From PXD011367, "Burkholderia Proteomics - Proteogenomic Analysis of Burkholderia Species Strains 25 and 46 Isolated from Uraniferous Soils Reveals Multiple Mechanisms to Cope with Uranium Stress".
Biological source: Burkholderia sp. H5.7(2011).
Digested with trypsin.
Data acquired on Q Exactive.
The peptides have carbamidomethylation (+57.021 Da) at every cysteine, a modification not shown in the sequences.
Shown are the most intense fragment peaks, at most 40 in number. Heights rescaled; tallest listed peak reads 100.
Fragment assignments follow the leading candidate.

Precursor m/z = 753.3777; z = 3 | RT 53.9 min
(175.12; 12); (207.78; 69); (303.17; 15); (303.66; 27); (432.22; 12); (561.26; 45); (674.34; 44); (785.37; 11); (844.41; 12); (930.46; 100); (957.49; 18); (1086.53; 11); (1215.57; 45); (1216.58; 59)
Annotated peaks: y1 175.12; y2 303.17; y3 432.22; y4 561.26; y5 674.34; y8 930.46; b7 844.41; b8 957.49; b9 1086.53; b10 1215.57; y6-NH3 785.37; b10 M+1 1216.58
Peptide call: STQIREELEEIGAQIEEQR
Estimated probability: 99%
Modifications: none; Molecular formula: C93H156N28O37; Monoisotopic mass: 2257.1186 Da; Mass error: -3.3 ppm